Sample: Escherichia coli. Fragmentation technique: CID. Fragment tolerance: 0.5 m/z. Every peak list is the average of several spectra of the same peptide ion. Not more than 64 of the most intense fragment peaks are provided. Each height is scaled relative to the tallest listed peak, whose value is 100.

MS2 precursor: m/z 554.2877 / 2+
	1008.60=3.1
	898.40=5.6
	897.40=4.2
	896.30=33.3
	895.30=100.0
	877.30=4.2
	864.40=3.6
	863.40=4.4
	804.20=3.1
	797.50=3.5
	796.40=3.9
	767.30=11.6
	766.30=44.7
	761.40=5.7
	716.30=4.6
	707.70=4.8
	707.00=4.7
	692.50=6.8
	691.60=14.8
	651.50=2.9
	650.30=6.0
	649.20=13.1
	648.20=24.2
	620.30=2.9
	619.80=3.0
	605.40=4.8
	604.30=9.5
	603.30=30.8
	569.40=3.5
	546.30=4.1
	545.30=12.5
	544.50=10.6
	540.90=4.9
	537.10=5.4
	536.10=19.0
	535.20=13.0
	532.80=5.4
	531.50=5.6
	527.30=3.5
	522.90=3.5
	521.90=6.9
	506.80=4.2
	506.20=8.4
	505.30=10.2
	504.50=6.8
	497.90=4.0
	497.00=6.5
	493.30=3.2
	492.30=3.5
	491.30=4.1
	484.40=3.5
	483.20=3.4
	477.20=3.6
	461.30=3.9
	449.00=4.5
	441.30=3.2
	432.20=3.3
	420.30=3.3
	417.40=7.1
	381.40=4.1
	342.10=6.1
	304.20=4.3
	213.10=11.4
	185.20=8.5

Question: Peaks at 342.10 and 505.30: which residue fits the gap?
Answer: Difference 163.20, in line with tyrosine (Y) (residue mass 163.06).

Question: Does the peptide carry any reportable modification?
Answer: No modification to report.

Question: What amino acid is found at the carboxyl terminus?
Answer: R (arginine).

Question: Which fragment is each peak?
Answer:
* 304.20 = y2
* 417.40 = y3
* 603.30 = y5
* 766.30 = y6
* 895.30 = y7
* 1008.60 = y8
* 213.10 = b2
* 342.10 = b3
* 505.30 = b4
* 877.30 = y7-H2O
* 185.20 = a2
* 545.30 = prec-H2O²⁺
* 604.30 = y5+i
* 767.30 = y6+i
* 896.30 = y7+i

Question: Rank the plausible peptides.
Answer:
1) VIEYGELER [0.99]

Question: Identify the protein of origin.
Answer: Psp operon transcriptional activator (pspF, P37344), residues 123 to 131.

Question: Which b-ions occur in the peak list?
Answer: b2, b3 and b4.

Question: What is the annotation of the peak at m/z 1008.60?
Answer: The signal at m/z 1008.60 corresponds to y8, namely the last 8 residues (IEYGELER), charge 1+.